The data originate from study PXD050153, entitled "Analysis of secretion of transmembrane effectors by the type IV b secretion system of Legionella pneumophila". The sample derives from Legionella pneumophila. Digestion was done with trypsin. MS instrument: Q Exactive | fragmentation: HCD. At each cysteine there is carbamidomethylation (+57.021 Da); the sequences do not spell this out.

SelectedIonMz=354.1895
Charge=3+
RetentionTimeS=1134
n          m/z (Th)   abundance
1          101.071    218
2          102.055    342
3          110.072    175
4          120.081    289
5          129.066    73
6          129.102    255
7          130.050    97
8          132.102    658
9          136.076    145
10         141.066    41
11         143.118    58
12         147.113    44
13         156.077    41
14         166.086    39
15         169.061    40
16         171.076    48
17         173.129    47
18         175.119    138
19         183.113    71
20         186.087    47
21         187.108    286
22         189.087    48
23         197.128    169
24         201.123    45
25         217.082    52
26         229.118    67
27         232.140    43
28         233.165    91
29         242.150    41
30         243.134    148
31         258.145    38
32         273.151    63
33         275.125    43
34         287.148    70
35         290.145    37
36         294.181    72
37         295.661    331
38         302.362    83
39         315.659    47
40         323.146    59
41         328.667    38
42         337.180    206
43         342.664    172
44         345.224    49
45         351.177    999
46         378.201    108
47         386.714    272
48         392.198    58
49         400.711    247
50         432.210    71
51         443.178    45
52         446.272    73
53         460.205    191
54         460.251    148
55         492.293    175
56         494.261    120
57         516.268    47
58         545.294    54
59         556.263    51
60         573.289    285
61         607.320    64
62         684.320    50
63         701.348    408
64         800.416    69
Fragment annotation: 101.07 immonium Q; 102.06 immonium E; 110.07 immonium H; 132.10 y1; 169.06 b2-NH3; 186.09 b2; 201.12 internal-VE-CO; 229.12 internal-VE; 242.15 internal-LQ; 243.13 y2-H2O; 275.13 internal-HH; 287.15 b5²⁺; 323.15 b3; 342.66 b6-NH3²⁺; 351.18 b6²⁺; 392.20 b7-NH3²⁺; 400.71 b7²⁺; 432.21 a4; 443.18 b4-NH3; 460.21 b4; 516.27 internal-HHLQ; 545.29 a5; 556.26 b5-NH3; 573.29 b5; 684.32 b6-NH3; 701.35 b6; 800.42 b7
Candidates:
1. ANHHLQVEL [firm, 99%]
Modified residues: none; Molecular formula: C46H73N15O14; Share of listed intensity explained: 54%; Cleavages seen: 7 of 8; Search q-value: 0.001; Peptide ends: one end was not made by the enzyme